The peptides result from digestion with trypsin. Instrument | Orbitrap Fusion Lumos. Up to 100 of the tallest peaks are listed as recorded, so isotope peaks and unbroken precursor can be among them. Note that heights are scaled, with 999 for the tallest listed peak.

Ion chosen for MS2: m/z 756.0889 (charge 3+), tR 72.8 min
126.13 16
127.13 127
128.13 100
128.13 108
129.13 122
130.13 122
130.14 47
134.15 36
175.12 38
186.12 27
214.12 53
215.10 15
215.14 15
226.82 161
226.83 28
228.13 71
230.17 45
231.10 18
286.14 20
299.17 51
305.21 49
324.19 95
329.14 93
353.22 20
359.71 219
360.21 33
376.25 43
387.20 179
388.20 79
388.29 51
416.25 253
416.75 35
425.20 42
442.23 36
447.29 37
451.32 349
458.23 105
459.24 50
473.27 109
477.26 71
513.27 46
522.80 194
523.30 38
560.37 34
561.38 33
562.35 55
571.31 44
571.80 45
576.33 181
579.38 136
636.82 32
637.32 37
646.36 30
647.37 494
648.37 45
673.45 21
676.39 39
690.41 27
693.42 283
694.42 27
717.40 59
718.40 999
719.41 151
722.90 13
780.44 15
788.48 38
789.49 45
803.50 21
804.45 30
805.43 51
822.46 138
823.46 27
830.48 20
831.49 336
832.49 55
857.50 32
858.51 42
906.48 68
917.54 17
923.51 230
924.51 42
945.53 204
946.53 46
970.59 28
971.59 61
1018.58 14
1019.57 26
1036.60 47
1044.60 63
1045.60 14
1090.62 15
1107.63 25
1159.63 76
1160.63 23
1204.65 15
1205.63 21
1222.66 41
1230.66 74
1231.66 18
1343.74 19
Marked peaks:
* 451.32 = y1+
* 579.38 = y2+
* 693.42 = y3+
* 822.46 = y4+
* 923.51 = y5+
* 1036.60 = y6+
* 1107.63 = y7+
* 1222.66 = y8+
* 477.26 = b2+
* 576.33 = b3+
* 647.37 = b4+
* 718.40 = b5+
* 831.49 = b6+
* 945.53 = b7+
* 1044.60 = b8+
* 1159.63 = b9+
* 1230.66 = b10+
* 1343.74 = b11+
* 562.35 = y2-NH3+
* 676.39 = y3-NH3+
* 804.45 = y4-H2O+
* 805.43 = y4-NH3+
* 906.48 = y5-NH3+
* 1018.58 = y6-H2O+
* 1019.57 = y6-NH3+
* 1204.65 = y8-H2O+
* 1205.63 = y8-NH3+
* 690.41 = a5+
* 803.50 = a6+
* 917.54 = a7+
* 186.12 = internal NV-CO
* 214.12 = internal NV
* 215.10 = internal DV
* 215.14 = internal LT
* 228.13 = internal LN
* 231.10 = internal TE
* 286.14 = internal DVA
* 299.17 = internal ALN
* 329.14 = internal NVD
* 442.23 = internal LNVD
* 305.21 = whole tag
* 126.13 = reporter ion
* 127.13 = reporter ion
* 128.13 = reporter ion
* 128.13 = reporter ion
* 129.13 = reporter ion
* 130.13 = reporter ion
* 130.14 = reporter ion
* 134.15 = reporter ion
* 648.37 = b4+ isotope
* 694.42 = y3+ isotope
* 719.41 = b5+ isotope
* 823.46 = y4+ isotope
* 832.49 = b6+ isotope
* 924.51 = y5+ isotope
* 946.53 = b7+ isotope
* 1045.60 = b8+ isotope
* 1160.63 = b9+ isotope
* 1231.66 = b10+ isotope
Best candidate: [+304.2071]-GDVAALNVDALTENQK[+304.2071] (99%)
Mods: a TMTpro tag on the N-terminus and a TMTpro tag on K16 | Share of listed intensity explained: 69% | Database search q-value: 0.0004 | Neutral mass: 2265.245 Da | Residues whose order the peaks leave open: G1-D2